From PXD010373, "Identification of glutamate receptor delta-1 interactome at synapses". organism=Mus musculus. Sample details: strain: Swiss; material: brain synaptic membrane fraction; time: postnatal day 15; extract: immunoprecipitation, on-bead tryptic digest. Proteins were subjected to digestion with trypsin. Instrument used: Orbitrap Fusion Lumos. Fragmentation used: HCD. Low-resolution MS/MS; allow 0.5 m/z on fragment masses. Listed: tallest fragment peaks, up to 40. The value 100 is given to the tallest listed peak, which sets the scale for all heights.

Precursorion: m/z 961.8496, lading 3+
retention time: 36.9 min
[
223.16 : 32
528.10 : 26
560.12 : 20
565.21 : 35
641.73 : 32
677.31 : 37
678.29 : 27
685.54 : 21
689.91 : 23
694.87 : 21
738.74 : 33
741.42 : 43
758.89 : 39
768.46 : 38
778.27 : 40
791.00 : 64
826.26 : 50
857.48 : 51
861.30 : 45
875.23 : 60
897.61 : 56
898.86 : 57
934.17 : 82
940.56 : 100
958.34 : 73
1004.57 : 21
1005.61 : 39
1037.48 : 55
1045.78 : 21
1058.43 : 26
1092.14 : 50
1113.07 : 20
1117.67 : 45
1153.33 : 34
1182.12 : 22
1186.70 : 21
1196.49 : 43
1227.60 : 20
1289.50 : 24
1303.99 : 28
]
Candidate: KHFNTGPKPSSTAAGVSVIATTALDKER, probability 0.90
Molecular formula: C125H207N37O41; Explained intensity: 27%; Bonds covered: 8 of 27; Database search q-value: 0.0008
Ion assignments: 641.73 -> b12 2+; 677.31 -> b13 2+; 685.54 -> b6; 741.42 -> b15 2+; 791.00 -> b16 2+; 940.56 -> b19 2+; 1004.57 -> y9; 1113.07 -> b23 2+; 1117.67 -> y10; 1227.60 -> y25-NH3 2+ or y25-H2O 2+; 1303.99 -> y12